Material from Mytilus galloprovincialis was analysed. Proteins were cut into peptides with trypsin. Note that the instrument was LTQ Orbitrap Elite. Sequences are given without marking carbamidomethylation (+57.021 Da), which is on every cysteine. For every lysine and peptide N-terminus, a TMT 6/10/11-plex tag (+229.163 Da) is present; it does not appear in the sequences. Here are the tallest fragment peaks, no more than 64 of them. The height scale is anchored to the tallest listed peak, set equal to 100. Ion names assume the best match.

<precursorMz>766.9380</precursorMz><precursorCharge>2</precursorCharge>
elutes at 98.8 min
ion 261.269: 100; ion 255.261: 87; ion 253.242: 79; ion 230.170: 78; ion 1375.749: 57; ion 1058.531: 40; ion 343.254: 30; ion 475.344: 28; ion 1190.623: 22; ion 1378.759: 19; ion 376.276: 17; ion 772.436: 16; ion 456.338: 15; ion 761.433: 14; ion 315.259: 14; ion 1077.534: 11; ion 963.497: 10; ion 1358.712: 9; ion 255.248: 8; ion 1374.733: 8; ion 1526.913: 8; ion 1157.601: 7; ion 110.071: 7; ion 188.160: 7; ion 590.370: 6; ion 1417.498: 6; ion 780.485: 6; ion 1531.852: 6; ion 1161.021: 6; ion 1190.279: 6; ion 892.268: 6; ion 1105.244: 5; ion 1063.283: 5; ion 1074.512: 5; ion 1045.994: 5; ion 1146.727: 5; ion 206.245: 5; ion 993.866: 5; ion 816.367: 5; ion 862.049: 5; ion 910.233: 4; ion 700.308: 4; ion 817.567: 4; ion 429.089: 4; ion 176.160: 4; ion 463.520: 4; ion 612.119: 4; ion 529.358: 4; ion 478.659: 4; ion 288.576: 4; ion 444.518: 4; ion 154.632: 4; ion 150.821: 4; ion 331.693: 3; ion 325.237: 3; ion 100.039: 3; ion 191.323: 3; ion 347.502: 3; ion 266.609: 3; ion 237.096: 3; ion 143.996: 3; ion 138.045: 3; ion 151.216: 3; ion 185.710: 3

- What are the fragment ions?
  376.28: y1 +K
475.34: y2 +V
590.37: y3 +D
761.43: y5 +NG
963.50: y7 +SD
1077.53: y8 +N
1190.62: y9 +L
343.25: b1 +L
456.34: b2 +L
772.44: b5 +NSD
1058.53: b8 +NGD
1157.60: b9 +V
315.26: a1
230.17: whole tag

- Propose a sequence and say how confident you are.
  LLNSDNGDVK
Assignment confidence: confident

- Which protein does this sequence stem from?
  EDR1/CTR1/ARMC3-like peptidase-like domain-containing protein (MGAL_10B053277, A0A8B6FWK6), residues 407 to 416.